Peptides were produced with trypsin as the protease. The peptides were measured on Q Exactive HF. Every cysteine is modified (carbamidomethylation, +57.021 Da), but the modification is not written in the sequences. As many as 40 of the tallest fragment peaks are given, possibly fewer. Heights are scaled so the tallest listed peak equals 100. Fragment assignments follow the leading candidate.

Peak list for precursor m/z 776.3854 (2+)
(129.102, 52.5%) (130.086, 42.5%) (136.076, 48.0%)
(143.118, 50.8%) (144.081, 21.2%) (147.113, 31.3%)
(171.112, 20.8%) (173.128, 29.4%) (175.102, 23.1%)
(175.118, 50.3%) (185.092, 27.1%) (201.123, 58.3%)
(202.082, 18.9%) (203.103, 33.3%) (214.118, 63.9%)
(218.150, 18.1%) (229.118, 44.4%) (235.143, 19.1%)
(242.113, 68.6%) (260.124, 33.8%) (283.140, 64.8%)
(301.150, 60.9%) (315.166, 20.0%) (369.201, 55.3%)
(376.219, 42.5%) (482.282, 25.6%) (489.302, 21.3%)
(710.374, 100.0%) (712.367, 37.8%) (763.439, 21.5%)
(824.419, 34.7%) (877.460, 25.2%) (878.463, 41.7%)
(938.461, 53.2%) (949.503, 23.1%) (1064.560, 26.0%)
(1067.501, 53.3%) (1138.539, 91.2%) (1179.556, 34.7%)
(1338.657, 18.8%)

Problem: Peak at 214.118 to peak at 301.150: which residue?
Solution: Between the peaks lies a gap of 87.032, matching serine (S), for which the residue mass is 87.032.

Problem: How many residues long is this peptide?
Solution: Residue count: 14.

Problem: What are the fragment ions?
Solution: 143.118 is internal LG-CO | 171.112 is internal LG | 173.128 is internal SL-CO | 175.118 is y1 | 201.123 is internal SL | 202.082 is internal NS | 214.118 is b2 | 283.140 is b3-H2O | 301.150 is b3 | 315.166 is internal NSL | 369.201 is y3 | 482.282 is y4 | 710.374 is y6 | 824.419 is y7 | 938.461 is y8 | 1067.501 is y9 | 1138.539 is y10 | 1338.657 is y12

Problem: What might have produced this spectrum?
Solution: {"VNSLAENNPMLGHR": "99%"}

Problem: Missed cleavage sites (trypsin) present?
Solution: None were missed.